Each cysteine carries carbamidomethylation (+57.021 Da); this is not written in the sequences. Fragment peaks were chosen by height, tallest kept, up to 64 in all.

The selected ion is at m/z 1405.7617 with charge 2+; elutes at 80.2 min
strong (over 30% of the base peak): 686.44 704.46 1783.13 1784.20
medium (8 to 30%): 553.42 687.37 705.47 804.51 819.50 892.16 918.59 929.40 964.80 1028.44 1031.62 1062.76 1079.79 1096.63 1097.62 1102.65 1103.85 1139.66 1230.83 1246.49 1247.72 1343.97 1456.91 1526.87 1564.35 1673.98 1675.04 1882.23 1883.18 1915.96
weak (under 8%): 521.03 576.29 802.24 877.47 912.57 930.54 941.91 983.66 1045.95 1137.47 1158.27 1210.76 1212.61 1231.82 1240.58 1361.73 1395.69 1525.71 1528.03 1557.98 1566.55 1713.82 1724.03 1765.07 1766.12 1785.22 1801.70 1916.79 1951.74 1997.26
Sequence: [Gln->pyro-Glu]-QLLANYQDVPQTLIQAIVDSNTVRK, probability 99%
Modifications: cyclisation to pyroglutamate on the N-terminus
Molecular formula: C124H204N34O40
Monoisotopic mass: 2809.4974 Da
Backbone bonds with an ion: 13 of 24
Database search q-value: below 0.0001
Observed mass: 2809.509 Da
Annotation: 686.44 -> b6, 687.37 -> b6 isotope, 704.46 -> y6, 705.47 -> y6 isotope, 819.50 -> y7, 892.16 -> y16^2+, 912.57 -> b8-NH3, 918.59 -> y8, 929.40 -> b8, 930.54 -> b8 isotope, 1028.44 -> b9, 1031.62 -> y9, 1097.62 -> a10, 1102.65 -> y10, 1103.85 -> y10 isotope, 1230.83 -> y11, 1231.82 -> y11 isotope, 1343.97 -> y12, 1456.91 -> y13, 1557.98 -> y14, 1765.07 -> y16-H2O, 1766.12 -> y16-NH3, 1783.13 -> y16, 1784.20 -> y16 isotope, 1882.23 -> y17, 1883.18 -> y17 isotope, 1997.26 -> y18

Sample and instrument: Organism(s): Cutibacterium granulosum DSM 20700. Cleaved with trypsin. Acquisition details: instrument Orbitrap Fusion Lumos, fragmentation CID. The fragment scans are low resolution (about ±0.5 m/z).